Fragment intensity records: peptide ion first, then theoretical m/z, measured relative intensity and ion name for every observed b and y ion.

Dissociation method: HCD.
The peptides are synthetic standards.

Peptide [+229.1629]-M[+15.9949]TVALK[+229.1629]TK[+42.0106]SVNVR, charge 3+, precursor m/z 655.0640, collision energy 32
175.12	61	y1
274.19	8	y2
377.21	13	b1
388.23	7	y3
478.25	5	b2
487.30	6	y4
559.85	21	b6++
574.33	11	y5
577.32	6	b3
601.87	16	y8++
610.38	18	b7++
648.36	6	b4
658.42	19	y9++
693.94	29	y10++
695.43	12	b8++
738.95	12	b9++
743.47	100	y11++
788.48	7	b10++
793.99	34	y12++
845.48	26	y7
895.04	11	b12++

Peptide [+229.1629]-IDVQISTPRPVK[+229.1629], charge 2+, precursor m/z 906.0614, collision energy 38
343.25	44	b1
376.28	44	y1
458.28	100	b2
557.35	28	b3
572.40	39	y3
620.37	15	b9++
677.42	31	y10++
685.41	53	b4
798.49	20	b5
825.55	22	y5
885.52	10	b6
926.60	14	y6
986.57	10	b7
1013.63	30	y7
1126.71	11	y8
1254.77	19	y9
1353.84	35	y10
1468.87	20	y11

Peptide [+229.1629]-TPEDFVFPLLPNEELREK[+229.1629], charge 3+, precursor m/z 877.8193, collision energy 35
331.22	72	b1
376.28	12	y1
387.76	14	y4++
452.28	7	y5++
505.32	8	y2
557.31	7	b3
622.35	34	y8++
661.42	3	y3
672.34	62	b4
678.89	12	y9++
774.50	8	y4
783.96	45	y11++
819.41	51	b5
857.49	22	y12++
903.55	6	y5
907.02	3	y13++
918.48	56	b6
980.56	13	y14++
1032.59	2	y6
1038.07	3	y15++
1065.55	45	b7
1128.59	1	b17++
1146.63	4	y7
1151.12	20	y17++
1162.60	2	b8
1243.68	100	y8
1275.68	10	b9
1356.77	19	y9
1388.77	6	b10
1469.85	9	y10
1566.91	60	y11
1713.97	20	y12
1813.04	4	y13

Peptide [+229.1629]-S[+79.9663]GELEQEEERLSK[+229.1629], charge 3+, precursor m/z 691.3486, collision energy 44
366.75	24	y4++
376.28	94	y1
397.17	12	b1
431.27	34	y5++
463.31	100	y2
495.79	12	y6++
576.39	60	y3
583.23	29	b3
624.34	7	y8++
688.86	3	y9++
696.32	14	b4
732.49	4	y4
745.41	34	y10++
825.36	8	b5
861.54	4	y5
990.58	3	y6

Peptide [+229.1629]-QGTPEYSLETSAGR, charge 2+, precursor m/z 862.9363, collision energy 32
175.12	65	y1
232.14	5	y2
303.18	7	y3
358.23	68	b1
390.21	7	y4
415.25	29	b2
491.26	39	y5
516.30	100	b3
605.29	2	y11++
620.30	6	y6
733.38	5	y7
742.39	28	b5
820.42	14	y8
905.46	16	b6
983.48	23	y9
992.49	32	b7
1105.57	10	b8
1112.52	3	y10
1209.57	97	y11
1234.62	21	b9
1310.62	8	y12
1367.64	40	y13
1422.69	5	b11
1550.75	15	b13

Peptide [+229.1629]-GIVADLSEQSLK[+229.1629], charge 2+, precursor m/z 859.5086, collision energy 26
287.19	8	b1
376.28	57	y1
400.28	40	b2
489.36	16	y2
499.34	35	b3
570.38	25	b4
576.39	18	y3
685.41	100	b5
704.45	26	y4
798.49	26	b6
833.49	13	y5
885.52	9	b7
920.53	23	y6
1014.57	16	b8
1033.61	53	y7
1142.63	8	b9
1148.64	11	y8
1219.67	14	y9
1229.66	7	b10
1318.74	12	y10
1342.74	7	b11

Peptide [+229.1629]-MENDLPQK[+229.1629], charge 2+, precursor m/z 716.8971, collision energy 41
361.21	20	b1
376.28	35	y1
490.25	17	b2
504.33	7	y2
601.39	65	y3
604.30	9	b3
714.47	19	y4
719.32	100	b4
829.50	3	y5
832.41	18	b5
929.46	3	b6
943.54	2	y6
1057.52	2	b7
1072.58	3	y7